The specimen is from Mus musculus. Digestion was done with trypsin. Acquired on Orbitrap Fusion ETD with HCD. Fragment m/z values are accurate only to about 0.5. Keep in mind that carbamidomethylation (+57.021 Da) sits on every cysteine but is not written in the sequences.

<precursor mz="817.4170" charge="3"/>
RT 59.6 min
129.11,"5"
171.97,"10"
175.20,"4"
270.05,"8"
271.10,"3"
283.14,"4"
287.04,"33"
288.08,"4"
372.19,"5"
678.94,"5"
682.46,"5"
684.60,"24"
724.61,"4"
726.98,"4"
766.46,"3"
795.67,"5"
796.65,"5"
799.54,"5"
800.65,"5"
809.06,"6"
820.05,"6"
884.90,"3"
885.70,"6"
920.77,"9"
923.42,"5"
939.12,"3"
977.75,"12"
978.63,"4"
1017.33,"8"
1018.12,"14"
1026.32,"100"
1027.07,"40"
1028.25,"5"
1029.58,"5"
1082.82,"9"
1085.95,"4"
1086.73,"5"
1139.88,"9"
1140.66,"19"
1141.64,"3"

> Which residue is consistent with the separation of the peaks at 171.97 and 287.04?
The gap comes to 115.07. The residue that fits is aspartate (D), residue mass 115.03.

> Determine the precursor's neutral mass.
2449.229 Da, which is the difference m/z − 1.00728 multiplied by 3.

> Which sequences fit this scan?
(+43.01)-QDLPNAMNAAEITDKLGLHSLR
Posterior probability: 0.85
Close rivals: something unlisted, 0.15

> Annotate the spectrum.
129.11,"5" ?
171.97,"10" b1
175.20,"4" y1
270.05,"8" ?
271.10,"3" ?
283.14,"4" ?
287.04,"33" b2
288.08,"4" ?
372.19,"5" a3
678.94,"5" ?
682.46,"5" ?
684.60,"24" y19^3+
724.61,"4" ?
726.98,"4" y13^2+
766.46,"3" ?
795.67,"5" y7
796.65,"5" ?
799.54,"5" ?
800.65,"5" ?
809.06,"6" ?
820.05,"6" ?
884.90,"3" ?
885.70,"6" ?
920.77,"9" y17^2+
923.42,"5" ?
939.12,"3" ?
977.75,"12" y18^2+
978.63,"4" ?
1017.33,"8" y19-18^2+
1018.12,"14" ?
1026.32,"100" y19^2+
1027.07,"40" ?
1028.25,"5" ?
1029.58,"5" b19-18^2+
1082.82,"9" y20^2+
1085.95,"4" ?
1086.73,"5" ?
1139.88,"9" y10
1140.66,"19" ?
1141.64,"3" ?

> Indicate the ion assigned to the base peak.
At m/z 1026.32 the ion is y19^2+, which denotes the last 19 residues (PNAMNAAEITDKLGLHSLR), charge 2+.

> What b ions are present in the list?
b1 and b2.

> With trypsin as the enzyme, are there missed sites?
Number missed: 1, directly after K15.